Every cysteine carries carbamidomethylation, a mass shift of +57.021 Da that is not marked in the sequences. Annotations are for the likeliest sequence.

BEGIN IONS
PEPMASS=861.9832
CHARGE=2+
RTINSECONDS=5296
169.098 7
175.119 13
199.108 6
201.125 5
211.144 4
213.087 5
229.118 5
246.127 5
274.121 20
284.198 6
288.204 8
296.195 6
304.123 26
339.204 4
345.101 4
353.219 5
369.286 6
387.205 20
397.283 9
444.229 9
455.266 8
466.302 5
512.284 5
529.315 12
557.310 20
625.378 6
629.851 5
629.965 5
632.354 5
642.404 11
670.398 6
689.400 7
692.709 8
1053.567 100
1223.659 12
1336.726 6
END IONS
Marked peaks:
169.098,internal AP
175.119,y1
199.108,internal PT
211.144,internal IP
246.127,a2
274.121,b2
284.198,internal LLG
387.205,b3
397.283,internal LLGI
444.229,internal CLLG
529.315,a5
557.310,b5
642.404,a6
670.398,b6
1053.567,y11
Best match: LCLLGIPTPGSGLTAPR (90%)
PTMs: only the fixed ones | Formula: C76H131N21O22S | Monoisotopic mass: 1721.9498 Da | Error: +1.2 ppm | Explained intensity: 63% | Backbone bonds with an ion: 5 of 16 | Protein match: Multifunctional protein CAD (CAD, A0AAA9SJJ8) | Location: 384-400 | Taxon: Bos taurus

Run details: The biological material was derived from Bos taurus. The proteins underwent trypsin digestion. Instrument used: Q Exactive HF. Fragmentation used: HCD.